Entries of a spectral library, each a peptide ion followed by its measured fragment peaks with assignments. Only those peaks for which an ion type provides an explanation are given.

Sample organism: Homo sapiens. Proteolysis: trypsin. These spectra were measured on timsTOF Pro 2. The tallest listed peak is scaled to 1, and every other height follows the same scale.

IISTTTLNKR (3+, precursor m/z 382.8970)
357.716|0.037 y6-H2O++,366.723|0.017 y6++,400.228|0.127 y3-NH3,417.255|0.234 y3,451.759|0.031 y8-H2O++,460.761|0.039 y8++,513.315|0.071 y4-NH3,530.337|0.495 y4,613.374|0.033 y5-H2O,614.364|0.065 y5-NH3
631.383|0.719 y5,714.420|0.056 y6-H2O,715.413|0.122 y6-NH3,732.432|1.000 y6,816.453|0.040 y7-NH3,833.481|0.467 y7,902.499|0.018 y8-H2O,920.510|0.394 y8
Probability: 99%